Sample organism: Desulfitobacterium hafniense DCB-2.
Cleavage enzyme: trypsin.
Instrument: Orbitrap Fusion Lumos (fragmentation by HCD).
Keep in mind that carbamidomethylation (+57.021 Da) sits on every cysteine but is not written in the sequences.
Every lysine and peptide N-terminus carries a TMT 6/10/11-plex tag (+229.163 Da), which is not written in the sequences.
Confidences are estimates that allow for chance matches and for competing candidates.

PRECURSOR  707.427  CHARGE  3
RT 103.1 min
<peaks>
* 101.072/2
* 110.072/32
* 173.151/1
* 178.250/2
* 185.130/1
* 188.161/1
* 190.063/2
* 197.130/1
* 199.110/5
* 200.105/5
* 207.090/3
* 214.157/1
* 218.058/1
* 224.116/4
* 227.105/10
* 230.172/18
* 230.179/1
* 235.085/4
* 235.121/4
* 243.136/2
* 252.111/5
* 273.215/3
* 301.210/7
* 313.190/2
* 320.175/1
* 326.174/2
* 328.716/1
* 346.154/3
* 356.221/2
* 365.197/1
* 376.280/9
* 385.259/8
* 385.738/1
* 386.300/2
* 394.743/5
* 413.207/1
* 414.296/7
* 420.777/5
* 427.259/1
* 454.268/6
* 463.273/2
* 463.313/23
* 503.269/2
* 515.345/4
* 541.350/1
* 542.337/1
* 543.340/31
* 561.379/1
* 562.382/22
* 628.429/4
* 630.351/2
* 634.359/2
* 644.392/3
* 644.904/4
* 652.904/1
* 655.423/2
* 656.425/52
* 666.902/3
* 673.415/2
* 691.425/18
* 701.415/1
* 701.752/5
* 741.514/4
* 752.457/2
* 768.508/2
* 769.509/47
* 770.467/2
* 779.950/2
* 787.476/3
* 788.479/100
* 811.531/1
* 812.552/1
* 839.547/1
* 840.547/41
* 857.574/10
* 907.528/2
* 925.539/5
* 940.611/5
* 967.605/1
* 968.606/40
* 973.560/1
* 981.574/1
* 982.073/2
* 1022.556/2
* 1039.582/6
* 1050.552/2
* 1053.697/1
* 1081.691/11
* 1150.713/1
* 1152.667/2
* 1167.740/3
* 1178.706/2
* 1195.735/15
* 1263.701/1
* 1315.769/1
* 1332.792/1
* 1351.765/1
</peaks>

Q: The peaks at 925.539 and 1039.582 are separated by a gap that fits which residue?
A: The gap is 114.043, which matches asparagine (N), residue mass 114.043.

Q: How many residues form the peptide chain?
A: Residue count: 15.

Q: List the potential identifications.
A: ALELLAQINHPEVSK
Confidence in the match: 0.99

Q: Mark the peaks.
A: 101.072 imm. Q | 110.072 imm. H | 185.130 int. LA | 199.110 int. PE-28 | 200.105 int. AQ | 224.116 int. NH-28 | 227.105 int. PE | 230.172 intact tag | 235.121 int. HP | 243.136 int. LE | 252.111 int. NH | 273.215 a1 | 301.210 b1 | 313.190 int. LAQ | 326.174 int. PEV | 356.221 int. LEL | 365.197 int. INH | 376.280 y1 | 385.738 y5-18(2+) | 386.300 a2 | 394.743 y5(2+) | 413.207 int. PEVS | 414.296 b2 | 427.259 int. ELLA | 454.268 y6-18(2+) | 463.273 y6(2+) | 463.313 y2 | 515.345 a3 | 543.340 b3 | 562.382 y3 | 628.429 a4 | 656.425 b4 | 666.902 b10(2+) | 673.415 y4-18 | 691.425 y4 | 701.752 prec-17(3+) | 741.514 a5 | 769.509 b5 | 770.467 y5-18 | 779.950 b12(2+) | 788.479 y5 | 812.552 a6 | 840.547 b6 | 907.528 y6-18 | 925.539 y6 | 940.611 a7 | 968.606 b7 | 1022.556 y7-17 | 1039.582 y7 | 1053.697 a8 | 1081.691 b8 | 1152.667 y8 | 1167.740 a9 | 1178.706 b9-17 | 1195.735 b9 | 1263.701 y9-17 | 1315.769 b10-17 | 1332.792 b10 | 1351.765 y10

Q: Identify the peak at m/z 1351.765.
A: It is y10 at m/z 1351.765: the last 10 residues (AQINHPEVSK), charge 1+.

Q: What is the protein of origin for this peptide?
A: Polyprenyl synthetase (Dhaf_3361, B8G2M9), residues 119 to 133.

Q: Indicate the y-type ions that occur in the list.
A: y1, y2, y3, y4, y5, y6, y7, y8 and y10.